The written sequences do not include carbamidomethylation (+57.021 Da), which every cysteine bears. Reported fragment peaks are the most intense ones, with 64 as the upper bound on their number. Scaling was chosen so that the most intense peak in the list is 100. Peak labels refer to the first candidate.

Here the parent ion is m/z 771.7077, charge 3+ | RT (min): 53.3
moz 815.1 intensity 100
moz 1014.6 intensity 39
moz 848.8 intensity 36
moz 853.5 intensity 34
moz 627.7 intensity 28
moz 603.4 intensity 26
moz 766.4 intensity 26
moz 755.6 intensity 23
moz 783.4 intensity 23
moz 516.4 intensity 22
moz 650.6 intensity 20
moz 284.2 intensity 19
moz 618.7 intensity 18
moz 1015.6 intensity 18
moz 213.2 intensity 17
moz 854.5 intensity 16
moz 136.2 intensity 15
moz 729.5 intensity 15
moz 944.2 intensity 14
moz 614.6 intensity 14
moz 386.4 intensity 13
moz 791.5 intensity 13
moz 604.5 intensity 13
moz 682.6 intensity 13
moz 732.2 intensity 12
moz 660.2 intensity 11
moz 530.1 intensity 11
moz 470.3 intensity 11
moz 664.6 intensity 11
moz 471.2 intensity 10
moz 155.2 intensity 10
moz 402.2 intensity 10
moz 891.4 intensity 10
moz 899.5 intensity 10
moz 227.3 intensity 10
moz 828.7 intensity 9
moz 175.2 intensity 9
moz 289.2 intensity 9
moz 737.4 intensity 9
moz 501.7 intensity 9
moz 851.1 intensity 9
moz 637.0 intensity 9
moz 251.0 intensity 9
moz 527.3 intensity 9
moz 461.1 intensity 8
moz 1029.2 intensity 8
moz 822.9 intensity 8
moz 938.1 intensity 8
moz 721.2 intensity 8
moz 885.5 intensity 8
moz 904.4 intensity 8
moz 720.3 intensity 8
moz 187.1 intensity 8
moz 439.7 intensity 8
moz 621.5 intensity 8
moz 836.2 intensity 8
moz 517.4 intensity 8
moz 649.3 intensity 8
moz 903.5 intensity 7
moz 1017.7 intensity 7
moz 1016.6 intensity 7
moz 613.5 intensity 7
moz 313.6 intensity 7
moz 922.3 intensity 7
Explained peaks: y1+ +R at 175.2 | y2+ +N at 289.2 | y3+ +L at 402.2 | y5+ +GG at 516.4 | y6+ +S at 603.4 | y7+ +Y at 766.4 | y8+ +S at 853.5 | y12++ at 650.6 | y16++ at 851.1 | b5+ at 613.5 | b9+ at 1014.6 | b12++ +PDA at 649.3 | b8+ or b16++ at 899.5 | imm Y at 136.2 | y5+ isotope at 517.4 | y6+ isotope at 604.5 | y8+ isotope at 854.5 | b9+ isotope at 1015.6
Top candidate: RLETLSQADPDAYSYSGGLNR, probability 99%
Modified residues: none
Theoretical neutral mass: 2312.1033 Da
Bonds covered: 10 of 20
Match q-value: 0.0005
Source protein: PrkA family serine protein kinase (BK022_07615, A0A1S1P685)
Order not shown by the fragments: R1-L5, S6-D9, P10-A12

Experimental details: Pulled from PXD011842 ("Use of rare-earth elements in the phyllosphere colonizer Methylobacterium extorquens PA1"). Taxon: Methylorubrum extorquens PA1. Sample details: strain: PA1; material: bacterial cells. The protease here was trypsin. Fragmentation: HCD; instrument: Orbitrap Fusion. Fragment masses are of low resolution, good to about 0.5 m/z.